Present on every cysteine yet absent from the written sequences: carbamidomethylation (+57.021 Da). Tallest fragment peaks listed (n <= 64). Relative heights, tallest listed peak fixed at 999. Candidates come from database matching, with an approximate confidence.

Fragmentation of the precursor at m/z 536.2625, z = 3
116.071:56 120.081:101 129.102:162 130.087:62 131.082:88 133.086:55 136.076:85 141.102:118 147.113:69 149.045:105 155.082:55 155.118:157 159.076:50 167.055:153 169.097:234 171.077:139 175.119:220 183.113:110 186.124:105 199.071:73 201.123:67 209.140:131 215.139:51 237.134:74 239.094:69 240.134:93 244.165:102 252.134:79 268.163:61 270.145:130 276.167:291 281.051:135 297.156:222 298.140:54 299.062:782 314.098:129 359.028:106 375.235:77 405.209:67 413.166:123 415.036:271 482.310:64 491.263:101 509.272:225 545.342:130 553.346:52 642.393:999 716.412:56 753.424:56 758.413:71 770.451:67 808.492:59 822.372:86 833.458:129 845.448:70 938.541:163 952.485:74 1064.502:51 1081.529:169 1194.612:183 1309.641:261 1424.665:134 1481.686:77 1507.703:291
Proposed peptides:
1. [Delta:H(2)C(2)]-VGDDIEIYRDETR	0.90
PTMs: an acetaldehyde adduct on the N-terminus; Calculated monoisotopic mass: 1605.7635 Da; Share of listed intensity explained: 26%; Backbone bonds with an ion: 9 of 12; Neutral mass: 1605.766 Da; Order not fixed by the main ion series: I7-D10
Annotated peaks:
116.071 56 none
120.081 101 none
129.102 162 none
130.087 62 none
131.082 88 none
133.086 55 none
136.076 85 imm. Y
141.102 118 none
147.113 69 none
149.045 105 none
155.082 55 none
155.118 157 a2
159.076 50 none
167.055 153 none
169.097 234 none
171.077 139 none
175.119 220 y1
183.113 110 b2
186.124 105 none
199.071 73 none
201.123 67 none
209.140 131 none
215.139 51 none
237.134 74 none
239.094 69 none
240.134 93 none
244.165 102 none
252.134 79 none
268.163 61 none
270.145 130 a3
276.167 291 y2
281.051 135 none
297.156 222 none
298.140 54 b3
299.062 782 none
314.098 129 none
359.028 106 none
375.235 77 none
405.209 67 y3
413.166 123 b4
415.036 271 none
482.310 64 none
491.263 101 none
509.272 225 none
545.342 130 none
553.346 52 none
642.393 999 none
716.412 56 none
753.424 56 none
758.413 71 none
770.451 67 none
808.492 59 none
822.372 86 y6-NH3
833.458 129 none
845.448 70 none
938.541 163 none
952.485 74 y7
1064.502 51 y8-NH3
1081.529 169 y8
1194.612 183 y9
1309.641 261 y10
1424.665 134 y11
1481.686 77 y12
1507.703 291 none

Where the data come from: Proteins were subjected to digestion with trypsin. Note that the instrument was Q Exactive. Charge deconvolution was applied to those fragments whose charge was readable.